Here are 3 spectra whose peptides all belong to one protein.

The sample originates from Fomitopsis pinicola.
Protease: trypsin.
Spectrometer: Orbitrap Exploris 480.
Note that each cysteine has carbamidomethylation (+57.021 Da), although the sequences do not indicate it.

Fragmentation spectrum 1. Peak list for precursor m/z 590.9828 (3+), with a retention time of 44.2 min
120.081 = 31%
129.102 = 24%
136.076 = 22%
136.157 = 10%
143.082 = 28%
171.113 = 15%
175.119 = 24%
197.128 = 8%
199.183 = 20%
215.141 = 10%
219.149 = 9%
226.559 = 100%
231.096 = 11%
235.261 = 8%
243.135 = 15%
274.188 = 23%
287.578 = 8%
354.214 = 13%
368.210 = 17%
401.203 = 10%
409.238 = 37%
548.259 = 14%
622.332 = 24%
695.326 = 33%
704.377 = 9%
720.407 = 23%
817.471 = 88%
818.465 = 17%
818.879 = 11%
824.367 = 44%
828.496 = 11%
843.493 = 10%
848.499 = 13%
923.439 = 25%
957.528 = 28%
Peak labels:
175.119  y1
274.188  y2
548.259  y4
695.326  y5
824.367  y6
923.439  y7
622.332  b6
368.210  b7(2+)
848.499  b8
120.081  imm F
ID: AGVKHEILVEFCNVR [0.99]

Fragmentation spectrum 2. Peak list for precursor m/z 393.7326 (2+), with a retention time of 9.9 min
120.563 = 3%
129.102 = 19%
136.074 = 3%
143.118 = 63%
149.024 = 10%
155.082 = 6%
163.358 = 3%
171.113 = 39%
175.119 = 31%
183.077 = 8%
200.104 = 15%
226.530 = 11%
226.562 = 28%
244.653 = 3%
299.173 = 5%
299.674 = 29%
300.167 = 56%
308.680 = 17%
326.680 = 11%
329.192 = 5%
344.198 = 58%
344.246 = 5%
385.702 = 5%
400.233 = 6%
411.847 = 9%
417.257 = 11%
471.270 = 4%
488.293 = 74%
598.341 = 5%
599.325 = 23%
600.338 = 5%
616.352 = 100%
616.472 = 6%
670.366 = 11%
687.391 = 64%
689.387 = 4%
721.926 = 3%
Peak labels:
175.119  y1
417.257  y3
488.293  y4
244.653  y4(2+)
616.352  y5
308.680  y5(2+)
687.391  y6
344.198  y6(2+)
171.113  b2
299.173  b3
400.233  y3-NH3
471.270  y4-NH3
599.325  y5-NH3
300.167  y5-NH3(2+)
670.366  y6-NH3
143.118  a2
200.104  int AQ
ID: VAQANKR [0.98]

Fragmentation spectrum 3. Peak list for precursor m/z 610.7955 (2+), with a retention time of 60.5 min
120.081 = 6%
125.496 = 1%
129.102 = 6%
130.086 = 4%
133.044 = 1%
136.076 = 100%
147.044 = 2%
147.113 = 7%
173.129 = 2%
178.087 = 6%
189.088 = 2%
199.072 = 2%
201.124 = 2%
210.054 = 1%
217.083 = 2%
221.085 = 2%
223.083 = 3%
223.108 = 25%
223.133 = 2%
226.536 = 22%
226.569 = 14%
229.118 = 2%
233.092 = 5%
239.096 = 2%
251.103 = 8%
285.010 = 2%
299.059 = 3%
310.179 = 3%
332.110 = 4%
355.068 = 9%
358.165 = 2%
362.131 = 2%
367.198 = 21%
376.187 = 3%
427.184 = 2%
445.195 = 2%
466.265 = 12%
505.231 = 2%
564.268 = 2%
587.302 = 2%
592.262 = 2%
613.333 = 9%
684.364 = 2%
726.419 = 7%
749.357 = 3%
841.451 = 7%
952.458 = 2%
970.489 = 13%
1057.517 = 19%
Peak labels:
147.113  y1
310.179  y2
367.198  y3
466.265  y4
613.333  y5
726.419  y6
841.451  y7
970.489  y8
1057.517  y9
251.103  b2
129.102  y1-H2O
130.086  y1-NH3
233.092  b2-H2O
362.131  b3-H2O
223.108  a2
189.088  int SE-CO
199.072  int SE-H2O
201.124  int DL-CO
217.083  int SE
229.118  int DL
332.110  int SED
376.187  int DLF
445.195  int SEDL
505.231  int EDLF
120.081  imm F
136.076  imm Y
ID: YSEDLFVGYK [0.99]

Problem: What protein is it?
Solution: beta-glucosidase (FOMPIDRAFT_80649, S8DU32, Fomitopsis schrenkii).

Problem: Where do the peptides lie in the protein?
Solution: AGVKHEILVEFCNVR (528-542), VAQANKR (620-626), YSEDLFVGYK (702-711).

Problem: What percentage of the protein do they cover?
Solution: In residues: 32 of 862, or 4%.